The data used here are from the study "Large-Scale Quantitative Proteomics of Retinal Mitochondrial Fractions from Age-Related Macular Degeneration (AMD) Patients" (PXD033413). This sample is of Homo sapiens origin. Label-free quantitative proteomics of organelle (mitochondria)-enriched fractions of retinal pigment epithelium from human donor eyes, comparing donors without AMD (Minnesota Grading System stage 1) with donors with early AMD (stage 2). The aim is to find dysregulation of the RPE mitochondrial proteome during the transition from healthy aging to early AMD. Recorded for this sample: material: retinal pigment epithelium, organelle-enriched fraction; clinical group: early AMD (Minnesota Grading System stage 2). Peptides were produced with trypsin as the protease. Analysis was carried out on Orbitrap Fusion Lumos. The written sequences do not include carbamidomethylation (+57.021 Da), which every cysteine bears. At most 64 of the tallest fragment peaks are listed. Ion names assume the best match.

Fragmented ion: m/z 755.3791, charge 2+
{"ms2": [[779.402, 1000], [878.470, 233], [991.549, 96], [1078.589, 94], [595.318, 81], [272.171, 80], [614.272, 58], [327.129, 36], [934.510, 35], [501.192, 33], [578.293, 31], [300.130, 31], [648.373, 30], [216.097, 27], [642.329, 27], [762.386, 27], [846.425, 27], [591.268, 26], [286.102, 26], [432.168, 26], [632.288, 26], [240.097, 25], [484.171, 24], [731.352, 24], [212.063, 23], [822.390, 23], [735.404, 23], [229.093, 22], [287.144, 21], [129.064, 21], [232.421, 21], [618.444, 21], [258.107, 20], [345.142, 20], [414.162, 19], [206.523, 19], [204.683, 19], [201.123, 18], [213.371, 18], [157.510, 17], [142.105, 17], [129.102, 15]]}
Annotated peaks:
ion	m/z
SL internal	201.12
QS internal	216.10
EQ-H2O internal	240.10
EQ internal	258.11
y2	272.17
b3-H2O	286.10
SEQ-H2O internal	327.13
SEQ internal	345.14
b4-H2O	414.16
b4	432.17
b5-H2O	501.19
y5-NH3	578.29
y5	595.32
b6-H2O	614.27
b6	632.29
b7	731.35
y7-NH3	762.39
y7	779.40
y8	878.47
y9	991.55
y10	1078.59
Best hit: SSEQSLVPSPPEPR
Confidence: 90%
Also possible: none found
PTMs: none
Explained intensity: 81%
Cleavages seen: 6 of 13
Taxon: Homo sapiens
Measured neutral mass: 1508.744 Da
Cleavage: one end was not made by the enzyme